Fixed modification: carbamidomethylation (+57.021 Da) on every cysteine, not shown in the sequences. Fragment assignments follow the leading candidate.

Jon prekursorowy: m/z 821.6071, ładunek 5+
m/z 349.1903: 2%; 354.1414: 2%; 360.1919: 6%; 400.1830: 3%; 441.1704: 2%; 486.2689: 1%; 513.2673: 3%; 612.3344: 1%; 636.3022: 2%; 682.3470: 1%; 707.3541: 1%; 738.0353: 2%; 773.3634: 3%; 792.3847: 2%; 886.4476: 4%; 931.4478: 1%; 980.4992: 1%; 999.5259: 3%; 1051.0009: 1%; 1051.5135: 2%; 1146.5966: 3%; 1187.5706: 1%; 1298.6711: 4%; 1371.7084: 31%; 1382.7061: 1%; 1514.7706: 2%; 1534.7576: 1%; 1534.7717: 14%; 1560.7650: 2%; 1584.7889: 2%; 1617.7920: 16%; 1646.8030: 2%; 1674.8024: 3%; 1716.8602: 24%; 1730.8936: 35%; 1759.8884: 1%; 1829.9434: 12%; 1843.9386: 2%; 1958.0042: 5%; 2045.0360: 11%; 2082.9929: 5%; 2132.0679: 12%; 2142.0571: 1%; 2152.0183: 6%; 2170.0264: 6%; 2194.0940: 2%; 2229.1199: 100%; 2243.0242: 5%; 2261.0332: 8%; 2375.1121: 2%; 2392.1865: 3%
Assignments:
y3 +MAK 349.1903
y6 +TAD 636.3022
y7 +H 773.3634
y8 +L 886.4476
y9 +I 999.5259
y10 +F 1146.5966
y12 +PQ 1371.7084
y13 +Y 1534.7717
y15 +PV 1730.8936
y19 2132.0679
b21++ 1051.0009
b22 +C 2261.0332
b23++ +I 1187.5706
b4-H2O 354.1414
b5-H2O 441.1704
b21-H2O 2082.9929
b22-H2O 2243.0242
int. PVY 360.1919
int. PQFI 486.2689
Best hit: EGANSQPFCHIHKPGVGVGGACIPVYPQFILHTADMAK (confidence 0.90)
PTMs: only the fixed ones; Molecular formula: C183H279N51O51S3; Theoretical neutral mass: 4102.9968 Da; Share of listed intensity explained: 38%; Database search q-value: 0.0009; Protein: UDP-N-acetyl-D-mannosamine dehydrogenase (NVIE_027330, A0A060HPE7); Protein positions: 265-302; Taxon: Nitrososphaera viennensis; Order taken from the database: E1-G19, G20-A21, P24-V25, P27-Q28, T33-D35, M36-K38

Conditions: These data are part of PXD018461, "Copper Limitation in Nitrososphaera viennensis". The biological material was derived from Nitrososphaera viennensis EN76. Sample details: strain: EN76; material: cells; treatment: copper limitation (TETA chelator); time: 13 days; extract: TRIzol protein extract. The digestion used trypsin. Acquisition instrument: Q Exactive Plus. Where isotope peaks gave a fragment's charge, it was converted to its singly charged m/z.